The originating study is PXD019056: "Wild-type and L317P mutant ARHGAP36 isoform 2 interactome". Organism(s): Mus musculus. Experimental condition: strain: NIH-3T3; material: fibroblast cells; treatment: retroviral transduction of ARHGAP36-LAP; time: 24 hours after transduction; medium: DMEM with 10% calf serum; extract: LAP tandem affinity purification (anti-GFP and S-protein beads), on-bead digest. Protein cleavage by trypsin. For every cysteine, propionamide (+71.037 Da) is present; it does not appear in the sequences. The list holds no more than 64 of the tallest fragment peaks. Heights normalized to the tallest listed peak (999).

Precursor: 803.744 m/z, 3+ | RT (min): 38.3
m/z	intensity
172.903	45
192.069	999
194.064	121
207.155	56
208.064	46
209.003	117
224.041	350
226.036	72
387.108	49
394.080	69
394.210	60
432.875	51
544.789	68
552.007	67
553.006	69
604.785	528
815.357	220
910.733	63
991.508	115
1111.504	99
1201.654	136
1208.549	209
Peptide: GPKGEGTGPPLPLPPAQPGAEGGGDR
Probability correct: 60%
Could also be: none in contention
Peaks accounted for:
544.79  b12^2
604.79  y13^2
815.36  y9
991.51  b11
1111.50  y12
1201.65  b13
1208.55  y13